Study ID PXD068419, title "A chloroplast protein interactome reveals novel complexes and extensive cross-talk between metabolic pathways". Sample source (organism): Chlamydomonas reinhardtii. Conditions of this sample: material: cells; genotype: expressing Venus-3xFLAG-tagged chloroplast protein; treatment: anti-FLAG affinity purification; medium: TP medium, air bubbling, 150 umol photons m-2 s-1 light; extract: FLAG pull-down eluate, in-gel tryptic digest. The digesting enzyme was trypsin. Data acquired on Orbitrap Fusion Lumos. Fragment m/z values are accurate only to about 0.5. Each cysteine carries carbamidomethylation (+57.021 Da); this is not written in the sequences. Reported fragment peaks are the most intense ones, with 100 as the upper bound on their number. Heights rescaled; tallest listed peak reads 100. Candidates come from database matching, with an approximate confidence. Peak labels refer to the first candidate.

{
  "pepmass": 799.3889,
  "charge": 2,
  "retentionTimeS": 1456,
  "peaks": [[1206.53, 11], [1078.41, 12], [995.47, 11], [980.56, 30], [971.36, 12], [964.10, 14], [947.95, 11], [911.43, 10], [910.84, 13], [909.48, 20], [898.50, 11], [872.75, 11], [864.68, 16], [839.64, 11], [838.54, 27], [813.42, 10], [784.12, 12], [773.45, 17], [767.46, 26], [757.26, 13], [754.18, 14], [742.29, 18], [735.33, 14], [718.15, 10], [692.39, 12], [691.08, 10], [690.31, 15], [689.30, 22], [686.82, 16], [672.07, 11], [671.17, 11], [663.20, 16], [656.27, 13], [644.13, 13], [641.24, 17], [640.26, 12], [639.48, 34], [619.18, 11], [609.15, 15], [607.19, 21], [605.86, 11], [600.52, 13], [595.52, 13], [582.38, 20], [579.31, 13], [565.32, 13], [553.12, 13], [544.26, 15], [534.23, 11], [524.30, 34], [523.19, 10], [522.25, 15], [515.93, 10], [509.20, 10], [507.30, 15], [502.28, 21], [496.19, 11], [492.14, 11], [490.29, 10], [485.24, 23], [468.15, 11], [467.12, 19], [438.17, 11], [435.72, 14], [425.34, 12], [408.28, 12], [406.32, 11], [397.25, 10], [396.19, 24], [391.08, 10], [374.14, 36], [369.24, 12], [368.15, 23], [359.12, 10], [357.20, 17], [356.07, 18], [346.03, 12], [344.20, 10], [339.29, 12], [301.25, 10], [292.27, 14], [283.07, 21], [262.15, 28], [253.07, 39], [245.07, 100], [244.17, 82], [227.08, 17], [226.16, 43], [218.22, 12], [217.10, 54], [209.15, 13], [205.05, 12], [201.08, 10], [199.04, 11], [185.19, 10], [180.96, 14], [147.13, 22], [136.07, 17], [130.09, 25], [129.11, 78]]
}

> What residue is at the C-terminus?
K, lysine.

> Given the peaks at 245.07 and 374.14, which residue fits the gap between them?
The step is 129.07; glutamate (E) has residue mass 129.04 and matches it.

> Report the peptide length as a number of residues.
Length: 15 residues.

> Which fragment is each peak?
245.07: b2+ | 244.17: y2+ | 129.11: y1-H2O+ | 217.10: a2+ | 226.16: y2-H2O+ | 374.14: b3+ | 639.48: y6+ | 980.56: y10+ | 838.54: y8+ | 767.46: y7+ | 485.24: y4+ or b4-H2O+ | 147.13: y1+ | 689.30: b6+ | 909.48: y9+ | 582.38: y5+ | 356.07: b3-H2O+ | 742.29: b7-H2O+ | 565.32: y5-NH3+ | 339.29: y3-H2O+ | 671.17: b6-H2O+ | 839.64: y8+ 13C

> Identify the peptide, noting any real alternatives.
DEEEDAAAKGPQLPK
Certainty: near certain, 99%